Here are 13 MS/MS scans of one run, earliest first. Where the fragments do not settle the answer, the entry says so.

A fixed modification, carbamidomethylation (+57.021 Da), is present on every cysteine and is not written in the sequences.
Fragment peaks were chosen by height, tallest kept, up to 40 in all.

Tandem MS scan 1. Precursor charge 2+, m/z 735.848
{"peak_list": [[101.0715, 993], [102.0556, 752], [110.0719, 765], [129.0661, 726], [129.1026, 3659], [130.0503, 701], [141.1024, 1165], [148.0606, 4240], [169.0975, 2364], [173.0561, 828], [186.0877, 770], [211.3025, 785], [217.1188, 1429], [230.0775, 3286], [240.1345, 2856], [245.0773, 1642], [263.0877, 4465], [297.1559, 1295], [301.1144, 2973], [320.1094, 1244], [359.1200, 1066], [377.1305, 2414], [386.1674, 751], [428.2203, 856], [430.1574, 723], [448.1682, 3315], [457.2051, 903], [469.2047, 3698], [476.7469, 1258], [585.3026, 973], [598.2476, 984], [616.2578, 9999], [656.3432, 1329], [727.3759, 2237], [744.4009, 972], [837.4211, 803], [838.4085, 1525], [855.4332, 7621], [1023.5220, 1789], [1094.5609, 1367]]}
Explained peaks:
| m/z | ion |
|---|---|
| 148.0606 | y1 |
| 263.0877 | y2 |
| 320.1094 | y3 |
| 377.1305 | y4 |
| 448.1682 | y5 |
| 616.2578 | y7 |
| 585.3026 | b6 |
| 656.3432 | b7 |
| 727.3759 | b8 |
| 855.4332 | b9 |
| 428.2203 | b9(2+) |
| 476.7469 | b10(2+) |
| 1023.5220 | b11 |
| 1094.5609 | b12 |
| 130.0503 | y1-18 |
| 245.0773 | y2-18 |
| 359.1200 | y4-18 |
| 430.1574 | y5-18 |
| 598.2476 | y7-18 |
| 837.4211 | b9-18 |
| 838.4085 | b9-17 |
| 129.0661 | int AG |
| 141.1024 | int PA-28 |
| 169.0975 | int PA |
| 173.0561 | int GD |
| 186.0877 | int AN |
| 230.0775 | int GGD |
| 240.1345 | int PAA |
| 297.1559 | int AQP |
| 301.1144 | int AGGD |
| 386.1674 | int AANE |
| 469.2047 | int PAAGGD |
| 101.0715 | immonium Q |
| 102.0556 | immonium E |
Putative IDs:
#1 KAAANEAAQPAAGGDE	confident
Formula: C59H95N19O25

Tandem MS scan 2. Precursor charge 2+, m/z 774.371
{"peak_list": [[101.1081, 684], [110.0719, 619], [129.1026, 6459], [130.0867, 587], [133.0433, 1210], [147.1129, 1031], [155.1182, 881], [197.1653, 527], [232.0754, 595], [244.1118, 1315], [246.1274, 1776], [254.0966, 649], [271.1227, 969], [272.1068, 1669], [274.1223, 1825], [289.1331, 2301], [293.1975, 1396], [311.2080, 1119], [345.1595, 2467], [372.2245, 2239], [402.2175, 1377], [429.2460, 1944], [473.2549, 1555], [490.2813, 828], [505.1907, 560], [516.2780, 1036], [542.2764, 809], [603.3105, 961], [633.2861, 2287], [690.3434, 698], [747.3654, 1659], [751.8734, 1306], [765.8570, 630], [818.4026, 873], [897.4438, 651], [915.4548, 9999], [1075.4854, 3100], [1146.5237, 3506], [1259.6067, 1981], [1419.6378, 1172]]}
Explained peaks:
| m/z | ion |
|---|---|
| 147.1129 | y1 |
| 372.2245 | y4 |
| 429.2460 | y5 |
| 516.2780 | y6 |
| 603.3105 | y7 |
| 690.3434 | y8 |
| 747.3654 | y9 |
| 818.4026 | y10 |
| 915.4548 | y11 |
| 1075.4854 | y12 |
| 1146.5237 | y13 |
| 1259.6067 | y14 |
| 1419.6378 | y15 |
| 289.1331 | b2 |
| 402.2175 | b3 |
| 473.2549 | b4 |
| 633.2861 | b5 |
| 129.1026 | y1-18 |
| 130.0867 | y1-17 |
| 897.4438 | y11-18 |
| 271.1227 | b2-18 |
| 272.1068 | b2-17 |
| 101.1081 | a1 |
| 765.8570 | precursor-17(2+) |
| 232.0754 | int AC |
| 246.1274 | int CI-28 |
| 274.1223 | int CI |
| 345.1595 | int CIA |
| 505.1907 | int CIAC |
| 133.0433 | immonium C(cam) |
Putative IDs:
#1 KCIACPAGSSSGPGAK	confident
Formula: C62H106N20O22S2
Species: Macrostomum lignano

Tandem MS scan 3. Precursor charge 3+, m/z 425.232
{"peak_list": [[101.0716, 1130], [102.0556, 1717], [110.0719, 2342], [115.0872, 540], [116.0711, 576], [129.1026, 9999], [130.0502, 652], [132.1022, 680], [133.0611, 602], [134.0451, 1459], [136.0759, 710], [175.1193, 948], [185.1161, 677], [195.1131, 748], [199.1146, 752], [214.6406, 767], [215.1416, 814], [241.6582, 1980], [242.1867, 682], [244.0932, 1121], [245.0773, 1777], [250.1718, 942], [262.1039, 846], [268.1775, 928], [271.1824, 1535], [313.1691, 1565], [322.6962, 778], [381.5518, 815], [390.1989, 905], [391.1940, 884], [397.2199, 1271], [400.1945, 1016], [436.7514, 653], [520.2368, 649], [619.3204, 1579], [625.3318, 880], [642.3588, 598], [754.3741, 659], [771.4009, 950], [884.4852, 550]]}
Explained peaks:
| m/z | ion |
|---|---|
| 134.0451 | y1 |
| 262.1039 | y2 |
| 390.1989 | y3 |
| 642.3588 | b5 |
| 771.4009 | b6 |
| 884.4852 | b7 |
| 244.0932 | y2-18 |
| 245.0773 | y2-17 |
| 268.1775 | b2-17 |
| 397.2199 | b3-17 |
| 199.1146 | b3-17(2+) |
| 625.3318 | b5-17 |
| 313.1691 | b5-17(2+) |
| 754.3741 | b6-17 |
| 101.0716 | immonium Q |
| 102.0556 | immonium E |
Putative IDs:
#1 KREIDELKQD	confident
Formula: C53H92N16O20

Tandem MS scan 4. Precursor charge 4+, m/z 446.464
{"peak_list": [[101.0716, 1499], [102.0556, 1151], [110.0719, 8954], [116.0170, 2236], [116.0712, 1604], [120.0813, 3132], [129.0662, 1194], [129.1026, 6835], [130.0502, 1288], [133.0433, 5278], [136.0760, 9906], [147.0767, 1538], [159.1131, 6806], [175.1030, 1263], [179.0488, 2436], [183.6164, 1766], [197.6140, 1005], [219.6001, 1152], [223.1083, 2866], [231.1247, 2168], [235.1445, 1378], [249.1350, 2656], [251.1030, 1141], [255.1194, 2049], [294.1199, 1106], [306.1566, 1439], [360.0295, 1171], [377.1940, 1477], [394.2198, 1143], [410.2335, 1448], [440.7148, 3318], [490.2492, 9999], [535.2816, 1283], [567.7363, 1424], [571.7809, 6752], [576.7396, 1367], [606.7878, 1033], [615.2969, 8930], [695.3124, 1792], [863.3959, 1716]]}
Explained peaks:
| m/z | ion |
|---|---|
| 179.0488 | y1 |
| 440.7148 | y7(2+) |
| 490.2492 | y8(2+) |
| 571.7809 | y9(2+) |
| 615.2969 | y10(2+) |
| 695.3124 | y11(2+) |
| 394.2198 | b4 |
| 197.6140 | b4(2+) |
| 863.3959 | y7-17 |
| 606.7878 | y10-17(2+) |
| 249.1350 | b2-17 |
| 306.1566 | b3-17 |
| 377.1940 | b4-17 |
| 129.0662 | int GA |
| 223.1083 | int SY-28 |
| 251.1030 | int SY |
| 101.0716 | immonium Q |
| 110.0719 | immonium H |
| 120.0813 | immonium F |
| 133.0433 | immonium C(cam) |
| 136.0760 | immonium Y |
Putative IDs:
#1 KHGACSYVGRGRFQC	fairly confident
Formula: C74H115N27O21S2

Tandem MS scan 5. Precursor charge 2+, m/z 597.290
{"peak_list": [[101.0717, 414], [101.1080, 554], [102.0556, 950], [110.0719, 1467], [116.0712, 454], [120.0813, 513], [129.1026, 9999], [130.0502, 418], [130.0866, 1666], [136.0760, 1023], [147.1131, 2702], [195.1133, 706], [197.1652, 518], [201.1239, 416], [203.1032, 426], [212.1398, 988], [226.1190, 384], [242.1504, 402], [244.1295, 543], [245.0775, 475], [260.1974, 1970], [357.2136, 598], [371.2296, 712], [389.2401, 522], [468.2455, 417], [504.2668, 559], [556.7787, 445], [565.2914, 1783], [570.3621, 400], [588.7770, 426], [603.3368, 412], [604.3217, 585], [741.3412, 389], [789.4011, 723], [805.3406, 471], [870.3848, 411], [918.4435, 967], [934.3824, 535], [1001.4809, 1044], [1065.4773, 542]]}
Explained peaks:
| m/z | ion |
|---|---|
| 147.1131 | y1 |
| 260.1974 | y2 |
| 389.2401 | y3 |
| 504.2668 | y4 |
| 603.3368 | y5 |
| 789.4011 | y7 |
| 918.4435 | y8 |
| 1065.4773 | y9 |
| 805.3406 | b7 |
| 934.3824 | b8 |
| 129.1026 | y1-18 |
| 130.0866 | y1-17 |
| 371.2296 | y3-18 |
| 1001.4809 | y9-64 |
| 212.1398 | b2-64 |
| 741.3412 | b7-64 |
| 870.3848 | b8-64 |
| 101.1080 | a1 |
| 565.2914 | precursor-64(2+) |
| 588.7770 | precursor-17(2+) |
| 102.0556 | immonium E |
Putative IDs:
#1 KM[+15.9949]EGEVDELK	confident
Formula: C49H84N12O20S

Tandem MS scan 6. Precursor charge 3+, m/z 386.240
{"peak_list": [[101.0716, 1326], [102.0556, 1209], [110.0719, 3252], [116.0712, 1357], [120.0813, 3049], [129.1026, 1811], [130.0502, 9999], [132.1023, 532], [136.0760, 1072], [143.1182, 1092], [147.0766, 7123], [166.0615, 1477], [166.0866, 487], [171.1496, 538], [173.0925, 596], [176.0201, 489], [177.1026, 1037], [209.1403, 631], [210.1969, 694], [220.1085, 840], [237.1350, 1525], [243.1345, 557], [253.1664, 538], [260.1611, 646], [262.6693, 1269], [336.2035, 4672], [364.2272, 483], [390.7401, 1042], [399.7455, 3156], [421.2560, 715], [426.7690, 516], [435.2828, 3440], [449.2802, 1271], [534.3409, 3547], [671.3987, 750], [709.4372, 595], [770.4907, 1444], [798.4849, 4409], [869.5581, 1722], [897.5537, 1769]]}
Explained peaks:
| m/z | ion |
|---|---|
| 147.0766 | y1 |
| 260.1611 | y2 |
| 364.2272 | b6(2+) |
| 798.4849 | b7 |
| 399.7455 | b7(2+) |
| 897.5537 | b8 |
| 449.2802 | b8(2+) |
| 130.0502 | y1-17 |
| 243.1345 | y2-17 |
| 709.4372 | b6-18 |
| 390.7401 | b7-18(2+) |
| 770.4907 | a7 |
| 869.5581 | a8 |
| 173.0925 | int TA |
| 101.0716 | immonium Q |
| 102.0556 | immonium E |
Putative IDs:
#1 KVRELTAVLQ	fairly confident
Formula: C51H93N15O15

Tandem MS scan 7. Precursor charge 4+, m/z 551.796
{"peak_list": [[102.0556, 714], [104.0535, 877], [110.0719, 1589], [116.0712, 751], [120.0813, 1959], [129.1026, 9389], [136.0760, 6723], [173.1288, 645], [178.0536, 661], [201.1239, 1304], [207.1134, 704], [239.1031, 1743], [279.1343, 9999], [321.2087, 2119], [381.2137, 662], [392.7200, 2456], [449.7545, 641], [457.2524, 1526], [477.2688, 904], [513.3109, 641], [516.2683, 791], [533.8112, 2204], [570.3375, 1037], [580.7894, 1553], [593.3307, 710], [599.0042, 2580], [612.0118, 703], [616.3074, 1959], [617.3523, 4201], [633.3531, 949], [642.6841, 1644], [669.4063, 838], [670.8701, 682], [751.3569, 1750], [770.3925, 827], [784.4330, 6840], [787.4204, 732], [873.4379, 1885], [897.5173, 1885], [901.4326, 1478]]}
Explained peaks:
| m/z | ion |
|---|---|
| 279.1343 | y2 |
| 751.3569 | y6 |
| 457.2524 | b4 |
| 570.3375 | b5 |
| 669.4063 | b6 |
| 784.4330 | b7 |
| 392.7200 | b7(2+) |
| 897.5173 | b8 |
| 513.3109 | b9(2+) |
| 670.8701 | b13(2+) |
| 599.0042 | b17(3+) |
| 642.6841 | b18(3+) |
| 173.1288 | int SI-28 |
| 201.1239 | int SI |
| 104.0535 | immonium M |
| 136.0760 | immonium Y |
Putative IDs:
#1 KRGDIVDIKGNGSIQRGMPY	confident
Formula: C94H158N30O29S

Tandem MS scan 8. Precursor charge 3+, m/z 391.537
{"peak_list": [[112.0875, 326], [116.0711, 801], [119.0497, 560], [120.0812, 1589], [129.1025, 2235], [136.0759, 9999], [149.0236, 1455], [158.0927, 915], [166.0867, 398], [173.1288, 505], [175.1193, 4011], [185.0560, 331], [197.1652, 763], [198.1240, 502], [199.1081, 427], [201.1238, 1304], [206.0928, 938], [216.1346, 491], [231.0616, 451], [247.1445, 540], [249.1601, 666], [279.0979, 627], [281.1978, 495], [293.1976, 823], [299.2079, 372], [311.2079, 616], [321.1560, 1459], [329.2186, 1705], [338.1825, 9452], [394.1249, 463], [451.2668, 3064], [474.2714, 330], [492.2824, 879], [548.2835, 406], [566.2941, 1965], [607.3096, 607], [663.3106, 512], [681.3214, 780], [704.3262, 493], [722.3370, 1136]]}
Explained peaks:
| m/z | ion |
|---|---|
| 175.1193 | y1 |
| 338.1825 | y2 |
| 451.2668 | y3 |
| 566.2941 | y4 |
| 681.3214 | y5 |
| 216.1346 | b2 |
| 329.2186 | b3 |
| 492.2824 | b4 |
| 607.3096 | b5 |
| 722.3370 | b6 |
| 158.0927 | y1-17 |
| 321.1560 | y2-17 |
| 548.2835 | y4-18 |
| 663.3106 | y5-18 |
| 198.1240 | b2-18 |
| 199.1081 | b2-17 |
| 311.2079 | b3-18 |
| 474.2714 | b4-18 |
| 704.3262 | b6-18 |
| 173.1288 | int SL-28 |
| 201.1238 | int SL |
| 231.0616 | int DD |
| 279.0979 | int YD |
| 394.1249 | int YDD |
| 112.0875 | immonium R-17 |
| 136.0759 | immonium Y |
Putative IDs:
#1 KSLYDDLYR	confident
Formula: C53H81N13O17

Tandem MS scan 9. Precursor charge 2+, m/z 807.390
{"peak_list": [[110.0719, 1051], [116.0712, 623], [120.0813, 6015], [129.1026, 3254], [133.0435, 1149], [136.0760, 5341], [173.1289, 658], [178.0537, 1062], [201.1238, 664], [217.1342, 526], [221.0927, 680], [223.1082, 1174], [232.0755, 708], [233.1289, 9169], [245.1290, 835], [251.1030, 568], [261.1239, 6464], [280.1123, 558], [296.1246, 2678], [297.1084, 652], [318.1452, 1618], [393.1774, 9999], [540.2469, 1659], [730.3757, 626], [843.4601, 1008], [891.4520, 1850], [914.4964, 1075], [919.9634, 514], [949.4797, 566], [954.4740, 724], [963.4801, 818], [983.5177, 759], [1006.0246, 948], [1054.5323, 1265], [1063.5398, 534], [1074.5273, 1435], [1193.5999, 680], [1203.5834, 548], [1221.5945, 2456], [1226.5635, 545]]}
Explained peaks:
| m/z | ion |
|---|---|
| 296.1246 | y3 |
| 393.1774 | y4 |
| 540.2469 | y5 |
| 730.3757 | b7 |
| 843.4601 | b8 |
| 914.4964 | b9 |
| 1074.5273 | b10 |
| 1221.5945 | b11 |
| 1203.5834 | b11-18 |
| 1193.5999 | a11 |
| 173.1289 | int LS-28 |
| 201.1238 | int LS |
| 217.1342 | int FP-28 |
| 221.0927 | int YG |
| 232.0755 | int AC |
| 233.1289 | int PY-28 |
| 245.1290 | int FP |
| 261.1239 | int PY |
| 318.1452 | int PYG |
| 120.0813 | immonium F |
| 133.0435 | immonium C(cam) |
| 136.0760 | immonium Y |
Putative IDs:
#1 KLSEGQSIACFPYGG	fairly confident
Formula: C71H108N18O23S

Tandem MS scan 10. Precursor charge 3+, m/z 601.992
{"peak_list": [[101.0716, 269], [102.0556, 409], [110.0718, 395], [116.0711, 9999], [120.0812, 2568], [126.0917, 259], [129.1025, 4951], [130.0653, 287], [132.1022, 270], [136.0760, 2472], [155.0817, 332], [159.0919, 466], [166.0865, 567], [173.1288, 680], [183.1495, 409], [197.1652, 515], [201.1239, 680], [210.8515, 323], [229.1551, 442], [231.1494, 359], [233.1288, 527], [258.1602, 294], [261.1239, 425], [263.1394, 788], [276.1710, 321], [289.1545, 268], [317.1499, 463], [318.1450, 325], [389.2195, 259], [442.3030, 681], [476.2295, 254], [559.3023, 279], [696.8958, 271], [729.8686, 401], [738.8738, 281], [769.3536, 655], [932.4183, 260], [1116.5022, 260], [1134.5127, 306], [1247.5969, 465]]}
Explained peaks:
| m/z | ion |
|---|---|
| 116.0711 | y1 |
| 229.1551 | y2 |
| 276.1710 | b2 |
| 769.3536 | b7 |
| 932.4183 | b8 |
| 1134.5127 | b10 |
| 1247.5969 | b11 |
| 738.8738 | b13(2+) |
| 258.1602 | b2-18 |
| 1116.5022 | b10-18 |
| 729.8686 | b13-18(2+) |
| 173.1288 | int TV-28 |
| 201.1239 | int TV |
| 442.3030 | int IKTV |
| 120.0812 | immonium F |
| 136.0760 | immonium Y |
Putative IDs:
#1 KFFGSSDYTTIKTVLP	confident
Formula: C85H130N18O25

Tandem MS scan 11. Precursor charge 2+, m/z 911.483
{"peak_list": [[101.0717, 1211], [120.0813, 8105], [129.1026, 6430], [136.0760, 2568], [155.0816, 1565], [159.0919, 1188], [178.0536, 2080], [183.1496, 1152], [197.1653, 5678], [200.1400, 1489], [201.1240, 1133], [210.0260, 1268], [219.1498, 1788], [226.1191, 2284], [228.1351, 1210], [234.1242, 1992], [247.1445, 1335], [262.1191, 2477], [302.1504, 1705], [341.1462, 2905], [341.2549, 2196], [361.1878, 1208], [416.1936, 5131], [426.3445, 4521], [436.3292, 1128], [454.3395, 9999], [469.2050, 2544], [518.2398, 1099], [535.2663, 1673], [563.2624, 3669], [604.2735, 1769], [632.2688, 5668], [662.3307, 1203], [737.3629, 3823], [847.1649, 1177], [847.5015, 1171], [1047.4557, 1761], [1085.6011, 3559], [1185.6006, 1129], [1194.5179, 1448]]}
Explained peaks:
| m/z | ion |
|---|---|
| 737.3629 | y7 |
| 341.2549 | b3 |
| 454.3395 | b4 |
| 1085.6011 | b9 |
| 436.3292 | b4-18 |
| 426.3445 | a4 |
| 302.1504 | int PGF |
| 341.1462 | int PQD |
| 361.1878 | int NFV |
| 416.1936 | int PGFN |
| 469.2050 | int PQDQ |
| 563.2624 | int PGFNF |
| 632.2688 | int PQDQY |
| 662.3307 | int PGFNFV |
| 101.0717 | immonium Q |
| 120.0813 | immonium F |
| 136.0760 | immonium Y |
Putative IDs:
#1 KVLIPQDQYPGFNFVG	tentative

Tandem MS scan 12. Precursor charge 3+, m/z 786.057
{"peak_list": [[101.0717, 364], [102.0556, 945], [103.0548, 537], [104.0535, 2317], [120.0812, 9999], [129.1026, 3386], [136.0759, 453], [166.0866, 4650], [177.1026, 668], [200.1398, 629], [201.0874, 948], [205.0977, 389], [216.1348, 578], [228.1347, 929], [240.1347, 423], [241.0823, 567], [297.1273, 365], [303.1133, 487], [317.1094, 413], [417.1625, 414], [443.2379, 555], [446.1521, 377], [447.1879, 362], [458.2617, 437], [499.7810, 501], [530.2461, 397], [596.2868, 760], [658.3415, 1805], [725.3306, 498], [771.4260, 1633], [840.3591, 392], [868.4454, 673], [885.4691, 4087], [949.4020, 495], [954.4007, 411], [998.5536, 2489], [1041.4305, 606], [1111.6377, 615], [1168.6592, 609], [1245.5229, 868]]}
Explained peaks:
| m/z | ion |
|---|---|
| 166.0866 | y1 |
| 297.1273 | y2 |
| 596.2868 | y5 |
| 725.3306 | y6 |
| 840.3591 | y7 |
| 954.4007 | y8 |
| 1041.4305 | y9 |
| 1245.5229 | y11 |
| 458.2617 | b4 |
| 658.3415 | b6 |
| 771.4260 | b7 |
| 885.4691 | b8 |
| 443.2379 | b8(2+) |
| 998.5536 | b9 |
| 499.7810 | b9(2+) |
| 1111.6377 | b10 |
| 1168.6592 | b11 |
| 868.4454 | b8-17 |
| 177.1026 | int GF-28 |
| 200.1398 | int IN-28 |
| 201.0874 | int EA |
| 205.0977 | int GF |
| 228.1347 | int IN |
| 303.1133 | int NGM |
| 317.1094 | int SND |
| 417.1625 | int TDEA |
| 446.1521 | int SNDE |
| 102.0556 | immonium E |
| 104.0535 | immonium M |
| 120.0812 | immonium F |
Putative IDs:
#1 KLTDEAINILGFSNDEKNGMF	confident
Formula: C103H162N26O35S

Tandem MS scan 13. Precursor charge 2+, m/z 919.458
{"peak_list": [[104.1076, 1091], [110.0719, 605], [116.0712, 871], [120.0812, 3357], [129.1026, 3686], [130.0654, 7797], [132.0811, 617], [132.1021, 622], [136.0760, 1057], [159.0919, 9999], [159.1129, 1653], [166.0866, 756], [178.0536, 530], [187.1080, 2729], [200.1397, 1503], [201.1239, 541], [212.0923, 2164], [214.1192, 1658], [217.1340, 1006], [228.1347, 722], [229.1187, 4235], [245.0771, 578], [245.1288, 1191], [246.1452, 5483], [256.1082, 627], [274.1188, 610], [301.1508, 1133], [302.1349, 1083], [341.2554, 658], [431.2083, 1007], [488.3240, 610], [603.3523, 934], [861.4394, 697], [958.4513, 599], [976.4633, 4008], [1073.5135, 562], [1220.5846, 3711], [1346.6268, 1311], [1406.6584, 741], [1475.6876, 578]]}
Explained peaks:
| m/z | ion |
|---|---|
| 132.1021 | y1 |
| 246.1452 | y2 |
| 341.2554 | b3 |
| 488.3240 | b4 |
| 603.3523 | b5 |
| 861.4394 | b7 |
| 976.4633 | b8 |
| 1073.5135 | b9 |
| 1220.5846 | b10 |
| 1406.6584 | b11 |
| 228.1347 | y2-18 |
| 229.1187 | y2-17 |
| 958.4513 | b8-18 |
| 1475.6876 | b12-18 |
| 159.1129 | int SV-28 |
| 187.1080 | int SV |
| 214.1192 | int VN |
| 217.1340 | int PF-28 |
| 245.0771 | int DE |
| 245.1288 | int PF |
| 256.1082 | int WS-18 |
| 274.1188 | int WS |
| 301.1508 | int SVN |
| 431.2083 | int PFW |
| 120.0812 | immonium F |
| 159.0919 | immonium W |
Putative IDs:
#1 KVLFDEEDPFWSVNI	confident
Formula: C87H124N18O26

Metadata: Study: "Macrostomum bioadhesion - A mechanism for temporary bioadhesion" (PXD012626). The analysed material came from Macrostomum lignano. Cleaved with Lys-N. For these measurements the instrument was Q Exactive and fragmentation was done by HCD.